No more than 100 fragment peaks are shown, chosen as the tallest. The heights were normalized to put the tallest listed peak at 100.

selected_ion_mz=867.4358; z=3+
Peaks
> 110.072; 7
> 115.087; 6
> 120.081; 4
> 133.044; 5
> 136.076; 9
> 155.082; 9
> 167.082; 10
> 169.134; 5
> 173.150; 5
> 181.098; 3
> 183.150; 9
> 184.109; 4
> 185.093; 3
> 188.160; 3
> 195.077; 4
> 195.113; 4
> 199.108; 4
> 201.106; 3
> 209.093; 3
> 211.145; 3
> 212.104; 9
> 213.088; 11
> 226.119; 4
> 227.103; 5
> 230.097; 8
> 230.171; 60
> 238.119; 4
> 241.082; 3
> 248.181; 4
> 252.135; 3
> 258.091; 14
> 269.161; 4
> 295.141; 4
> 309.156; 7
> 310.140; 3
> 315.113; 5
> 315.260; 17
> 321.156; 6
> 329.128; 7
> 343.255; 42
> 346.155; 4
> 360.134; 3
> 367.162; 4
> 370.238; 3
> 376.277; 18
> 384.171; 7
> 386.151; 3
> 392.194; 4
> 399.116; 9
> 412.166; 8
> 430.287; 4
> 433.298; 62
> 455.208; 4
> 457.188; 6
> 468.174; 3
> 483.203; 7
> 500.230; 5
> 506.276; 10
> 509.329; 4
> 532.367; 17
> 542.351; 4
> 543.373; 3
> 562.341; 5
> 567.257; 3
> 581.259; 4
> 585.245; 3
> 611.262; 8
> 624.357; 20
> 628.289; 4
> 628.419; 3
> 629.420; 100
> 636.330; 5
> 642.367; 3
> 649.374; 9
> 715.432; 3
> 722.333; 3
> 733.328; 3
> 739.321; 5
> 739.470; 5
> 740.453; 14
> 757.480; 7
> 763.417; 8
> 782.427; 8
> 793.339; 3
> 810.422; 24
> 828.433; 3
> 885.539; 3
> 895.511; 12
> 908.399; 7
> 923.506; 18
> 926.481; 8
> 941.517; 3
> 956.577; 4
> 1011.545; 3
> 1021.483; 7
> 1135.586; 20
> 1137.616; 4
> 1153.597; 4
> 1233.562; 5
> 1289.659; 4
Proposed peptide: [TMT6plex]-LPS[Phospho]DGELPDPGPC[Carbamidomethyl]AQQPVGK[TMT6plex] (confidence 0.99)
Elemental formula: C104[13C]8H181N26[15N]2O38PS
Calculated mass: 2599.2759 Da
Matched intensity: 68%
Order taken from the database: P2-D4, G5-E6, P8-D9, P10-C13
Fragment ions: y1 376.277; y2 433.298; y3 532.367; y4 629.420; y5 757.480; y6 885.539; y7 956.577; b1 343.255; b4 722.333; b6 908.399; b7 1021.483; b9 1233.562; y5-NH3 740.453; b3-H3PO4 509.329; b4-H3PO4 624.357; b6-H3PO4 810.422; b7-H3PO4 923.506; b9-H3PO4 1135.586; b11-H3PO4 1289.659; a1 315.260; internal PG 155.082; internal LP-CO 183.150; internal PD-CO 185.093; internal LP 211.145; internal PD 213.088; internal QP 226.119; internal PC[Carbamidomethyl]-CO 230.097; internal PGP 252.135; internal PC[Carbamidomethyl] 258.091; internal PDP 310.140; internal GPC[Carbamidomethyl] 315.113; internal PC[Carbamidomethyl]A 329.128; internal C[Carbamidomethyl]AQ 360.134; internal PDPG 367.162; internal GPC[Carbamidomethyl]A 386.151; internal PGPC[Carbamidomethyl] 412.166; internal ELPD 455.208; internal PC[Carbamidomethyl]AQ 457.188; internal PGPC[Carbamidomethyl]A 483.203; internal PC[Carbamidomethyl]AQQ 585.245; internal PGPC[Carbamidomethyl]AQ 611.262; imm. C(cam) 133.044; whole tag 230.171

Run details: Source organism: Mus musculus. Experimental condition: strain: C57BL/6J; material: pancreatic islets.